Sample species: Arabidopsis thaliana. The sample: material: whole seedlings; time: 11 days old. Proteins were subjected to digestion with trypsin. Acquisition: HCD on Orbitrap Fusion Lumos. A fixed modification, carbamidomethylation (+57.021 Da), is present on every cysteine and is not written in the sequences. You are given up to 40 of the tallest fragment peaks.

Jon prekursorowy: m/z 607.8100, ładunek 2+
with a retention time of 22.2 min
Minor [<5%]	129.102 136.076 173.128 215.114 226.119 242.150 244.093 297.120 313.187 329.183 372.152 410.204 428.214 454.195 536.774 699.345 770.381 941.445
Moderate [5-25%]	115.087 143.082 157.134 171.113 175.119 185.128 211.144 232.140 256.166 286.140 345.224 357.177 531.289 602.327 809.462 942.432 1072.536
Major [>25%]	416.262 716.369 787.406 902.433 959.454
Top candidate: [Acetyl]-EKQGGAQELGR - 99%
PTMs: acetylation on the N-terminus | Theoretical neutral mass: 1213.6051 Da | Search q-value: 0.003 | Taxon: Arabidopsis thaliana | Observed mass: 1213.605 Da
Peak annotations:
y1 175.119
y2-NH3 215.114
y2 232.140
y3 345.224
b3-H2O 410.204
b3 428.214
y5 602.327
y8-NH3 770.381
y8 787.406